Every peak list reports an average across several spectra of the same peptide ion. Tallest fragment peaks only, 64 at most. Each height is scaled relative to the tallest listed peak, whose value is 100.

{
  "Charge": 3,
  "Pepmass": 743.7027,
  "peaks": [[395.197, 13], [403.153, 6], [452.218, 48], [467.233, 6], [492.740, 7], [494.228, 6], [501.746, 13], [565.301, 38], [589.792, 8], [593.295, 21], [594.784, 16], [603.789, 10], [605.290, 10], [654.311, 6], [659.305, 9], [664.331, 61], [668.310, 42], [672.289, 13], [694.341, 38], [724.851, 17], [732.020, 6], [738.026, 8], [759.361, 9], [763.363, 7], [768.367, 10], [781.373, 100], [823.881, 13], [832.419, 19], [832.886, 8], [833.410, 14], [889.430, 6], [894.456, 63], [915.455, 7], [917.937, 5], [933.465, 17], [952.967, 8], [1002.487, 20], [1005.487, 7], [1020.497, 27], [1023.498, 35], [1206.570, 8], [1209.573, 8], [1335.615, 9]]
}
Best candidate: VHQEVAPATSWEISELGYGR 99%
Mods: none | Molecular formula: C99H149N27O32 | Matched intensity: 95% | Residues the ladder does not order: V1-E4, P7-A8, Y18-R20
Fragment assignments:
  395.20 y3
  403.15 int SWE
  452.22 y4
  467.23 b9^2
  494.23 b4
  501.75 b10-H2O^2
  565.30 y5
  593.30 b5
  594.78 b11-H2O^2
  603.79 b11^2
  605.29 y10^2
  659.31 b12-H2O^2
  664.33 b6
  668.31 b12^2
  672.29 int PATSWE
  694.34 y6
  724.85 b13^2
  759.36 b14-H2O^2
  763.36 y7-H2O
  768.37 b14^2
  781.37 y7
  823.88 b15-H2O^2
  832.42 b8
  832.89 b15^2
  833.41 b8 13C
  889.43 b16^2
  894.46 y8
  915.46 b9-H2O
  917.94 b17^2
  933.47 b9
  1002.49 b10-H2O
  1005.49 y9-H2O
  1020.50 b10
  1023.50 y9
  1206.57 b11
  1209.57 y10
  1335.62 b12

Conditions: This sample is of Zea mays origin. Precursors were fragmented using CID.